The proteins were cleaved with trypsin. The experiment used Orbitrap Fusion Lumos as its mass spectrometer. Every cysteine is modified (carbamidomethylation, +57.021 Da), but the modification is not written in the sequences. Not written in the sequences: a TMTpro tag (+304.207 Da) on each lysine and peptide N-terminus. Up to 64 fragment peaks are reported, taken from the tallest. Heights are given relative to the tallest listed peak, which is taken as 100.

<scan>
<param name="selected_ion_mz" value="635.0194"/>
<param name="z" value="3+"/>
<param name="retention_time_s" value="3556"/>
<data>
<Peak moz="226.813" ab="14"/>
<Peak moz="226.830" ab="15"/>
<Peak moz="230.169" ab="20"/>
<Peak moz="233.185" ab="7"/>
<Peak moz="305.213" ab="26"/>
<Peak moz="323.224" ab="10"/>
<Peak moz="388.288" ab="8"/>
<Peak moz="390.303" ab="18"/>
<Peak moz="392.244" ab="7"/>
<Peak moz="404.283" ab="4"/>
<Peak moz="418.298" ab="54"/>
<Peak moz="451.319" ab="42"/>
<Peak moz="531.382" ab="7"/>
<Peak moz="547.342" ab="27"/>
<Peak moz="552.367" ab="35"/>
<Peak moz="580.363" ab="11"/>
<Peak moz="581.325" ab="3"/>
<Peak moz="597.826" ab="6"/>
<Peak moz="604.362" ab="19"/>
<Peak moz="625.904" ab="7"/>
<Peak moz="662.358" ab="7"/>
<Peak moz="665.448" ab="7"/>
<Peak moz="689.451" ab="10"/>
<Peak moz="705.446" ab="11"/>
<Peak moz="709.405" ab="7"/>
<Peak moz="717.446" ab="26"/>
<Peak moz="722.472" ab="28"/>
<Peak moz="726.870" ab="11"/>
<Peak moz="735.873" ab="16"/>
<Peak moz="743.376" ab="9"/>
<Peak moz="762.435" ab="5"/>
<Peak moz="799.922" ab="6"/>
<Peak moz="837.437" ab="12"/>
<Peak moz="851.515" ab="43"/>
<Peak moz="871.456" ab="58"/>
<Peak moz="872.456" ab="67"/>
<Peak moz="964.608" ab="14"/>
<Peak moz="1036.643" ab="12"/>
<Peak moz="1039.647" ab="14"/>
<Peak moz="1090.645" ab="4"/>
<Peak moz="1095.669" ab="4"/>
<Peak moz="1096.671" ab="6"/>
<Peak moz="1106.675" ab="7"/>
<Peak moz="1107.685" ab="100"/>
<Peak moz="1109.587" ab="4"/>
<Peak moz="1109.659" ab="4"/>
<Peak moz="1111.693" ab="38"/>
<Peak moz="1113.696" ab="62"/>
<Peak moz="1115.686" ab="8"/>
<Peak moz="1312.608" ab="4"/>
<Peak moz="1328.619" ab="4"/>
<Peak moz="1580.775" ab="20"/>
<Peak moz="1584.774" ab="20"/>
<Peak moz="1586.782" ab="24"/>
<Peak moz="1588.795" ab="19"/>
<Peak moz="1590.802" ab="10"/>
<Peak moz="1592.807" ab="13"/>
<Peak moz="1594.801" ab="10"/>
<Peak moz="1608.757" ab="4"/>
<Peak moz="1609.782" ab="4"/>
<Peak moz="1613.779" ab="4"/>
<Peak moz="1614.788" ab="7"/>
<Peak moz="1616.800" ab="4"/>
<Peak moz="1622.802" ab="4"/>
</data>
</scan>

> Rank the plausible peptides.
1) ILSSMSRDEEK | almost certain

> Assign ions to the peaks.
mz,ion
451.319,y1+
580.363,y2+
709.405,y3+
743.376,y10++
418.298,b1+
531.382,b2+
705.446,b4+
597.826,b8++
726.870,b10++
390.303,a1+
305.213,tag ion

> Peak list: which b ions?
b1, b2, b4, b8 and b10.

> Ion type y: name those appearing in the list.
y1, y2, y3 and y10.

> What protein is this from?
Flagellar M-ring protein (fliF, Q6MHY0), residues 525 to 535.